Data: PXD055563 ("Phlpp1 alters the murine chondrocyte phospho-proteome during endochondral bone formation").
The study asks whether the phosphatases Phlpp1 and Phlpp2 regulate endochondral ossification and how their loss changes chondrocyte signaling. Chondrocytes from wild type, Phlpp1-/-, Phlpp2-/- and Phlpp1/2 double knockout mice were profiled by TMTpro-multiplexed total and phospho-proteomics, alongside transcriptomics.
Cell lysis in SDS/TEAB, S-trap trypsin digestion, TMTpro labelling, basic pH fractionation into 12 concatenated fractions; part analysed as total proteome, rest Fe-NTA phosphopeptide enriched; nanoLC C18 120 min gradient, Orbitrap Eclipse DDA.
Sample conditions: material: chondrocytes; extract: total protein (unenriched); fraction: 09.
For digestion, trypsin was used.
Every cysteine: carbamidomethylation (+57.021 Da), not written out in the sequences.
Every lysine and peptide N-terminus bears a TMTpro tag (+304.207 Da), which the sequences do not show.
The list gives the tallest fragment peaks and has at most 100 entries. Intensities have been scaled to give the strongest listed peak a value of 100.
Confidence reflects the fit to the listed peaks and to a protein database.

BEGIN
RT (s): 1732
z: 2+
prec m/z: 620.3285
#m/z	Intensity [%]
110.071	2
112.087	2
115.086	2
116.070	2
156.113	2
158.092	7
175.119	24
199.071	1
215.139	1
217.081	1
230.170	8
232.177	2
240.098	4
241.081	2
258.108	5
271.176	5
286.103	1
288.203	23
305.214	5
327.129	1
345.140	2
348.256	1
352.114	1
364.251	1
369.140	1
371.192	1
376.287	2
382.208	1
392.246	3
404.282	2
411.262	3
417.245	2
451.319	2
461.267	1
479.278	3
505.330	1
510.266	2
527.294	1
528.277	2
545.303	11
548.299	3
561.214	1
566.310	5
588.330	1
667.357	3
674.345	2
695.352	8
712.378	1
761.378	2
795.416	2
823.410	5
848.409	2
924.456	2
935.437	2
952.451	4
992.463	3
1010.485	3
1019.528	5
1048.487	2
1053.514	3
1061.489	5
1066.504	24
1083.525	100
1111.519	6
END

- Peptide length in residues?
  Its length is 8 residues.

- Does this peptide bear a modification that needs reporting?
  No, nothing to report.

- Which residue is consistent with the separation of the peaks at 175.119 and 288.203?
  The spacing of 113.084 matches leucine or isoleucine (L/I), whose residue mass is 113.084.

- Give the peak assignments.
  175.119: y1 +R, 288.203: y2 +L, 417.245: y3 +E, 545.303: y4 +Q, 674.345: y5 +E, 761.378: y6 +S, 848.409: y7 +S, 392.246: b1 +S, 479.278: b2 +S, 566.310: b3 +S, 695.352: b4 +E, 823.410: b5 +Q, 952.451: b6 +E, 158.092: y1-NH3, 271.176: y2-NH3, 527.294: y4-H2O, 528.277: y4-NH3, 461.267: b2-H2O, 548.299: b3-H2O, 364.251: a1, 667.357: a4, 795.416: a5, 924.456: a6, 327.129: int(SEQ-H2O), 345.140: int(SEQ), 371.192: int(QEL), 112.087: R-NH3 immonium, 305.214: whole tag

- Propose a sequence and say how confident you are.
  SSSEQELR (99%)

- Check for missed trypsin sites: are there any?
  No, none.

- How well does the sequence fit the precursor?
  Using the theoretical m/z of 620.3286, one obtains an error of -0.2 ppm.

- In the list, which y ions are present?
  y1, y2, y3, y4, y5, y6 and y7.

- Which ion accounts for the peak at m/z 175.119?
  The signal at m/z 175.119 corresponds to y1, namely the last residue (R), charge 1+.